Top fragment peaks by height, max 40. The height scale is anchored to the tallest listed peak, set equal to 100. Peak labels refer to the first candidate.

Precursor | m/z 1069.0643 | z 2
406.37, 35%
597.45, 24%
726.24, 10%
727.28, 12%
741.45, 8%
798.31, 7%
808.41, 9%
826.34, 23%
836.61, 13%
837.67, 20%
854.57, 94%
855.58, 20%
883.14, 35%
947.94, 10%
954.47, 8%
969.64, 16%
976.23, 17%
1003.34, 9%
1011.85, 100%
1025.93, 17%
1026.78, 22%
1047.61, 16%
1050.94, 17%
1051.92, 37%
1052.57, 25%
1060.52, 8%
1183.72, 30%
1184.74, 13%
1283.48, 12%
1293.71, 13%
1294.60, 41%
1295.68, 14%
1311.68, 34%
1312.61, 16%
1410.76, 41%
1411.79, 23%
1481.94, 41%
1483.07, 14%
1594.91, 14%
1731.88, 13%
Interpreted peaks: 406.37: y3 | 597.45: y5 | 726.24: y6 | 854.57: y7 | 969.64: y8 | 1183.72: y10 | 1311.68: y11 | 1410.76: y12 | 1481.94: y13 | 741.45: y13++ | 1594.91: y14 | 883.14: y16++ | 947.94: y17++ | 976.23: y18++ | 1011.85: y19++ | 727.28: b8 | 826.34: b9 | 954.47: b10 | 1283.48: b13 | 1731.88: b17 | 836.61: y7-H2O | 837.67: y7-NH3 | 1052.57: y9-H2O | 1293.71: y11-H2O | 808.41: b9-H2O | 855.58: y7 isotope | 1184.74: y10 isotope | 1312.61: y11 isotope | 1483.07: y13 isotope
Potential peptides:
- DAGEGLLAVQITDQEGK(+6.02)PQR(+6.02), probability 0.99
Modifications: a heavy SILAC label on K17 and a heavy SILAC label on R20 | Molecular formula: C77[13C]12H149N27O33 | Calculated monoisotopic mass: 2136.1214 Da | Mass error: -3.4 ppm | Explained intensity: 77% | Bond coverage: 14 of 19 | Protein: Filamin-B (Flnb, Q80X90) | Residues: 1546-1565 | Organism: Mus musculus | Neutral mass: 2136.114 Da | Order taken from the database: G5-L6, I11-T12, G16-K17, P18-R20

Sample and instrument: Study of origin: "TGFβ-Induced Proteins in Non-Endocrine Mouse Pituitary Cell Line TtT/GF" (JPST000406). organism=Mus musculus. The proteins were cleaved with trypsin. Data were collected on LTQ Orbitrap. Fragment tolerance: 0.5 m/z.